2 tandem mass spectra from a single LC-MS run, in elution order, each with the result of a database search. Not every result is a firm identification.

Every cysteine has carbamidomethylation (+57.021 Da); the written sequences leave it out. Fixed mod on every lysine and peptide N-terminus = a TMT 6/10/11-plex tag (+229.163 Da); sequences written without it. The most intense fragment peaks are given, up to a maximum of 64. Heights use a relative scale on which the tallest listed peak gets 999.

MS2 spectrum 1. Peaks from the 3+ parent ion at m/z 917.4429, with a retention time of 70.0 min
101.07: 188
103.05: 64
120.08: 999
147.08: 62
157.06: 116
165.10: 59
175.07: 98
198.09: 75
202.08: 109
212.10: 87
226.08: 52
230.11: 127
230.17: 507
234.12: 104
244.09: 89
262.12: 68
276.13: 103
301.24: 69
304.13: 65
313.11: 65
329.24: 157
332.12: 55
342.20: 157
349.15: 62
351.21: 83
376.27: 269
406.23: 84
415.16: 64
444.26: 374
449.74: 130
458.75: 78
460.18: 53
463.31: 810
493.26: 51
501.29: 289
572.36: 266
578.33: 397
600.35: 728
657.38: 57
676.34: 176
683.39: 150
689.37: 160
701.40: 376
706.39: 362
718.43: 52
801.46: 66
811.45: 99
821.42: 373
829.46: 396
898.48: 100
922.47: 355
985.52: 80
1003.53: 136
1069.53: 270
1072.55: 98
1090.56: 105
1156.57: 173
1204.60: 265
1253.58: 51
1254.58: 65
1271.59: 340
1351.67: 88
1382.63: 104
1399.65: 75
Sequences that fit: not identified

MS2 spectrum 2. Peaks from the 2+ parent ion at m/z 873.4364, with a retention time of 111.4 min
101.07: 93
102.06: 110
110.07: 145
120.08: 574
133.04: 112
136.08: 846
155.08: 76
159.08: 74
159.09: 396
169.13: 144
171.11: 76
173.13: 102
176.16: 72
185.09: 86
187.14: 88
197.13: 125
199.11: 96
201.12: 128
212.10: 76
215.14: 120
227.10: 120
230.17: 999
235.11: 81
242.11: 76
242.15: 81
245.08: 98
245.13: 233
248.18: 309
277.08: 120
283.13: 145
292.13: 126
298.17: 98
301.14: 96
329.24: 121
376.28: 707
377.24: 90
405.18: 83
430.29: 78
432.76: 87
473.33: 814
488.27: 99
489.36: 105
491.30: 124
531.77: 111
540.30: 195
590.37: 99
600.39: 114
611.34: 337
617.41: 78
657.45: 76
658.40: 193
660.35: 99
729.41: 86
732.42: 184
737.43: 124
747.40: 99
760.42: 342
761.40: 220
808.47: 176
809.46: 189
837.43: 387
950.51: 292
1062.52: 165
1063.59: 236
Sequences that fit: no peptide assigned

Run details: Organism: Bos taurus. Sample details: strain: Holstein; material: blood plasma. The peptides come from proteins digested with trypsin. Which instrument? Q Exactive Plus.